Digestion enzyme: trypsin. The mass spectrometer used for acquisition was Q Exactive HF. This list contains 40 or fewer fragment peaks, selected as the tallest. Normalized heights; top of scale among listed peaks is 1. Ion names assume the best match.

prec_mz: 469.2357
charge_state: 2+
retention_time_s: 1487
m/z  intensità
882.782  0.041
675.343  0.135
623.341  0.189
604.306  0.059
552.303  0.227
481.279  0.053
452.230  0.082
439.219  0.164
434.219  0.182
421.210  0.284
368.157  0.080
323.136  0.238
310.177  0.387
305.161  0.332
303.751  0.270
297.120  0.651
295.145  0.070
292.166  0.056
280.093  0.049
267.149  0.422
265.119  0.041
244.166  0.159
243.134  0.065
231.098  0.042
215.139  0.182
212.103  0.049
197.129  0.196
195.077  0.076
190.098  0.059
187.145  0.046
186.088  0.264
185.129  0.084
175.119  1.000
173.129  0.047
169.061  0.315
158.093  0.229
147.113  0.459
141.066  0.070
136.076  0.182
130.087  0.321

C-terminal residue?
K (lysine).

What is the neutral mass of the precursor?
936.457 Da = 2 × (m/z − 1.00728).

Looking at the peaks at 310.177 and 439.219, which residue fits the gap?
Gap of 129.042 observed, consistent with residue mass 129.043 for glutamate (E).

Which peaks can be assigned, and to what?
y1 +K = 147.113, y2 +Y = 310.177, y3 +E = 439.219, y4 +L = 552.303, y5 +A = 623.341, y1-NH3 = 130.087, y2-H2O = 292.166, y3-H2O = 421.210, b2-H2O = 169.061, b3-H2O = 297.120, b4-H2O = 368.157, internal-GQ-CO = 158.093, internal-AL = 185.129, internal-GQ = 186.088, internal-LE-CO = 215.139, internal-LE = 243.134, Imm-Y = 136.076

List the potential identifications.
EGQALEYK - 99%